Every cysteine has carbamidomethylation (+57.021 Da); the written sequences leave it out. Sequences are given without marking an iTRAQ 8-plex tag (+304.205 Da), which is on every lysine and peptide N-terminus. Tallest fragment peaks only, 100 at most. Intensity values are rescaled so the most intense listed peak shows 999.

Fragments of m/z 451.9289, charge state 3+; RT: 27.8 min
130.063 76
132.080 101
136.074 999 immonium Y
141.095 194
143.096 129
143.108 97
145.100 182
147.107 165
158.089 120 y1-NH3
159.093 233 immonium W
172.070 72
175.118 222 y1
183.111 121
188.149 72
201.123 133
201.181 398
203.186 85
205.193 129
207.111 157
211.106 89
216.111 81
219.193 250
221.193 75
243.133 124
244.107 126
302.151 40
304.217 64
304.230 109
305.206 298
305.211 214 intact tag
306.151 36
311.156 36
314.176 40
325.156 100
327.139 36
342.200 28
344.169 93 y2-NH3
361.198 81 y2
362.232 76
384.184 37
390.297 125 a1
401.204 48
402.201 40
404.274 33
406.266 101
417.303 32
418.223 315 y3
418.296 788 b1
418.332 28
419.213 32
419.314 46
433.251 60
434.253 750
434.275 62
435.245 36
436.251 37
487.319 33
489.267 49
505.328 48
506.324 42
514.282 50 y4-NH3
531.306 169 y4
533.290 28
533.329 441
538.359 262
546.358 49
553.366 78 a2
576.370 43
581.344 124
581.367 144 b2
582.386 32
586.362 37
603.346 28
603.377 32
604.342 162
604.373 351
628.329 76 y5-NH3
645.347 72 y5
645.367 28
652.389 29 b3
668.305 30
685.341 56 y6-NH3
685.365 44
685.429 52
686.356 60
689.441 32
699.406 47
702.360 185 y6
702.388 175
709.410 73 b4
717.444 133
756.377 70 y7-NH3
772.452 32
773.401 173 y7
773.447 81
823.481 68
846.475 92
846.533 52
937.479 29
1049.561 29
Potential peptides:
#1 LYAGNLGWR (confidence 0.99)
Mods: only the fixed ones
Chemical formula: C56[13C]7H96N17[15N]O15
Error: +10.4 ppm
Backbone bonds with an ion: 8 of 8
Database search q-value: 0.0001
Observed mass: 1352.765 Da
Order not fixed by the main ion series: none

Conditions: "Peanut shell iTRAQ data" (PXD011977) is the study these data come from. The sample material stems from Arachis hypogaea. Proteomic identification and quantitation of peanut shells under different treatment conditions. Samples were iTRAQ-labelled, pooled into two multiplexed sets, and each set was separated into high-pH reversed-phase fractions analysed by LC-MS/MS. Sample conditions: run type: fraction series; material: shell; extract: high-pH reversed-phase peptide fraction; itraq channels: mixed treatment conditions. Protein cleavage by trypsin. Spectra were acquired on TripleTOF 5600.